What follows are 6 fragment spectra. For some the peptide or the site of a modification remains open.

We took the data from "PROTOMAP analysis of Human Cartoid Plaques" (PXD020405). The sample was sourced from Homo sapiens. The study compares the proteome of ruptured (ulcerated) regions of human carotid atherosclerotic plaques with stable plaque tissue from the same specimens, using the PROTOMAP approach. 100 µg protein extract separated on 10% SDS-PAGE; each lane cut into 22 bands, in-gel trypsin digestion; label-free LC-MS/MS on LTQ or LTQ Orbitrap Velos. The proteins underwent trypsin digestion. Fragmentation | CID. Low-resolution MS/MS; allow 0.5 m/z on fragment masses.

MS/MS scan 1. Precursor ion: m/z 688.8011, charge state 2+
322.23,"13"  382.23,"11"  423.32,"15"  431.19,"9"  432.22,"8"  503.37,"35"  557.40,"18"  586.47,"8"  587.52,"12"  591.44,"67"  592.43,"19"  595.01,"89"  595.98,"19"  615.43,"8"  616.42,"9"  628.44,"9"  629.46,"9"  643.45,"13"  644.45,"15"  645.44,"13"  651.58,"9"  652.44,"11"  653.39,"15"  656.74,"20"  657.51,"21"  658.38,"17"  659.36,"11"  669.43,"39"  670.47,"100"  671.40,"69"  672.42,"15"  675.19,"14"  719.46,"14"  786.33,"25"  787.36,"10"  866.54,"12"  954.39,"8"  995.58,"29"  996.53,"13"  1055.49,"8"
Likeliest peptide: YW[Dioxidation]EM[Oxidation]QPATFR
Estimated confidence: 0.90
Backbone bonds with an ion: 6 of 9; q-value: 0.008; Measured neutral mass: 1375.588 Da; Residues the ladder does not order: Y1-W2, P6-A7, F9-R10
Annotation: y2 322.23, b2 382.23, y3 423.32, y5 591.44, y5 isotope 592.43, y6 719.46, b5 786.33, b5 isotope 787.36, y7 866.54, b7 954.39, y8 995.58, y8 isotope 996.53, b8 1055.49

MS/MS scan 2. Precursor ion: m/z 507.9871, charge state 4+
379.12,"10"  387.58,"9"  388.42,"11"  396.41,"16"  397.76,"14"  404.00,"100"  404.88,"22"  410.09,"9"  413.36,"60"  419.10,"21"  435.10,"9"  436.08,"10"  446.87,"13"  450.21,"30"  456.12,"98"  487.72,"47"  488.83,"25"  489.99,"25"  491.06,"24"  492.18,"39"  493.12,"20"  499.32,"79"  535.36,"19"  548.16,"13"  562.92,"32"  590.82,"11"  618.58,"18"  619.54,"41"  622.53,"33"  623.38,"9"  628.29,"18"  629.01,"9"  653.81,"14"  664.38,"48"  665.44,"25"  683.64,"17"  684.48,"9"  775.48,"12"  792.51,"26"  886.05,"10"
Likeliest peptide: AMKDEEKM[Dioxidation]ELQEM[Oxidation]QLK
Estimated confidence: 0.20
Not ruled out: AM[Dioxidation]KDEEKMELQEM[Oxidation]QLK (prob. 0.10); AM[Dioxidation]KDEEKMEIQEM[Oxidation]QLK (prob. 0.10)
Measured neutral mass: 2027.919 Da
Annotation for the leading candidate: y3 388.42, b10+++ 413.36, b11+++ 456.12, b12+++ 499.32, y4 535.36, b13+++ 548.16, b9++ 562.92, b10++ 619.54, y5 664.38, y5 isotope 665.44, b11++ 683.64, y6 or y12++ 792.51

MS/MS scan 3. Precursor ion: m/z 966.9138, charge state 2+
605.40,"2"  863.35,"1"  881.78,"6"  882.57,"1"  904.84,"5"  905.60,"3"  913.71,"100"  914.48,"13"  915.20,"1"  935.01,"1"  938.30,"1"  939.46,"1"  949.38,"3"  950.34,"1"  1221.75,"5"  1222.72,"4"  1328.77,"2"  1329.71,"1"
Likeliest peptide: unassigned
Measured neutral mass: 1931.813 Da

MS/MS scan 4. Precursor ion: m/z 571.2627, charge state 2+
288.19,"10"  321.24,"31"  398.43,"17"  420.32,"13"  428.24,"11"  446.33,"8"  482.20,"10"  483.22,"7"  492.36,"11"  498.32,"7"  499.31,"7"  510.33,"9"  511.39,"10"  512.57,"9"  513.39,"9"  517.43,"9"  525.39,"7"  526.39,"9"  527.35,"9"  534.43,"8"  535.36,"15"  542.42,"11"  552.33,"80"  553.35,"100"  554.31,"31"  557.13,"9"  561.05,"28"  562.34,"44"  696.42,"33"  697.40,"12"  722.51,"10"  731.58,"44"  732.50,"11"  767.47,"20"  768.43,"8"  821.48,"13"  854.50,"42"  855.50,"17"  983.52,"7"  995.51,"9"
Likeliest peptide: TGESAEFVC[Propionamide]K
Estimated confidence: 0.90
Backbone bonds with an ion: 7 of 9; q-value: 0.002; Measured neutral mass: 1140.511 Da; Residues the ladder does not order: T1-G2, E6-F7
Annotation: b3 288.19, y2 321.24, y3 420.32, b5-H2O 428.24, b5 446.33, y8++ 492.36, parent-H2O++ 562.34, y5 696.42, y5 isotope 697.40, b7 722.51, y6 767.47, y6 isotope 768.43, b8 821.48, y7 854.50, y7 isotope 855.50, y8 983.52, b9 995.51

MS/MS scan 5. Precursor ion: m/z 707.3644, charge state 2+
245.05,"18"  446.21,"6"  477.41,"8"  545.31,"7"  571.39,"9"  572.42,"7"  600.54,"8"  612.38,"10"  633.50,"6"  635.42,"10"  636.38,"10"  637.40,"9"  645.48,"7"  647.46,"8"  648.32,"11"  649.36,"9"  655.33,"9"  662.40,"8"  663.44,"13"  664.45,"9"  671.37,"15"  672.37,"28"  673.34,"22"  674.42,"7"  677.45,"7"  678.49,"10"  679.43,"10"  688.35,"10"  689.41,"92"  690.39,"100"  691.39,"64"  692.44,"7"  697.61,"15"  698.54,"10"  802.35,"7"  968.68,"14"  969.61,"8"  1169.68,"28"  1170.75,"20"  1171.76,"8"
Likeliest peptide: VLSLAQEQVGGSPE
Estimated confidence: 0.90
Backbone bonds with an ion: 5 of 13; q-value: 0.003; Measured neutral mass: 1412.714 Da; Residues the ladder does not order: V1-Q6, G10-S12, P13-E14
Annotation: y2 245.05, y5 446.21, y6 545.31, b6 612.38, y7-H2O 655.33, y7 673.34, y7 isotope 674.42, y8 802.35, b9 968.68, b9 isotope 969.61, b12 1169.68, b12 isotope 1170.75

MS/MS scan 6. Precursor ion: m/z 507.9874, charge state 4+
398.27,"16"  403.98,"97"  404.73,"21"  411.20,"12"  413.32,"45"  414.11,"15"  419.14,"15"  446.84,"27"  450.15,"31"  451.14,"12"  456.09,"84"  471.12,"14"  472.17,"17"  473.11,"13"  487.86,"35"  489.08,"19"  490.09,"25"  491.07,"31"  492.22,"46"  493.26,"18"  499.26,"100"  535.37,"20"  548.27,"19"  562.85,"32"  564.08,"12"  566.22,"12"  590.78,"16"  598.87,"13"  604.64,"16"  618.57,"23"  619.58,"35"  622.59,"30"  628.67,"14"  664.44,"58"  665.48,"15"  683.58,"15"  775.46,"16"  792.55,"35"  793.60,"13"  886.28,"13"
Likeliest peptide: AMKDEEKM[Dioxidation]ELQEM[Oxidation]QLK
Estimated confidence: 0.35
Not ruled out: AMKDEEKM[Dioxidation]EIQEM[Oxidation]QLK (prob. 0.35); AM[Dioxidation]KDEEKMELQEM[Oxidation]QLK (prob. 0.15)
Measured neutral mass: 2027.920 Da
Annotation for the leading candidate: b10+++ 413.32, b11+++ 456.09, b12+++ 499.26, y4 535.37, b13+++ 548.27, b9++ 562.85, b10++ 619.58, y5 664.44, y5 isotope 665.48, b11++ 683.58, y6-NH3 775.46, y6 or y12++ 792.55